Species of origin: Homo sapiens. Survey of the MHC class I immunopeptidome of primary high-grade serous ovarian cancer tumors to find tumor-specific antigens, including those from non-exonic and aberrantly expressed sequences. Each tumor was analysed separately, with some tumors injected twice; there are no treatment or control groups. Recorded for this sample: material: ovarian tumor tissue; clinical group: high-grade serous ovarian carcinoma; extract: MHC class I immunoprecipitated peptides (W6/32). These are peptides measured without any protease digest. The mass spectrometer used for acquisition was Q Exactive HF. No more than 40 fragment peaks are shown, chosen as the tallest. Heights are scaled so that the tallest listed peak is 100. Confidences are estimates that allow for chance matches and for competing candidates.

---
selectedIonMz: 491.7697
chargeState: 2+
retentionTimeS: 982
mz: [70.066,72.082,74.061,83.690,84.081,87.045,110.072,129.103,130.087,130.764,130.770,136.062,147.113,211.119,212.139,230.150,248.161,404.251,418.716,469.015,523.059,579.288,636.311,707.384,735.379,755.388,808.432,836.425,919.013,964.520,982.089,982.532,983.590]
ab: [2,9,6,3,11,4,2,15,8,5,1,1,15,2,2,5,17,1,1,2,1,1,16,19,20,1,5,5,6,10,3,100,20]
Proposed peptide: ARSTYGVTK - 0.99
Modified residues: none; Chemical formula: C42H71N13O14; Error: +0.5 ppm; Matched intensity: 80%; Cleavages seen: 5 of 8
Peak identities: 147.113 (y1), 248.161 (y2), 404.251 (y4), 755.388 (y7), 579.288 (b5), 636.311 (b6), 735.379 (b7), 836.425 (b8), 418.716 (b8(2+)), 129.103 (y1-H2O), 130.087 (y1-NH3), 230.150 (y2-H2O), 211.119 (b2-NH3), 707.384 (a7), 808.432 (a8), 982.532 (p), 72.082 (imm V), 74.061 (imm T), 84.081 (imm K-NH3)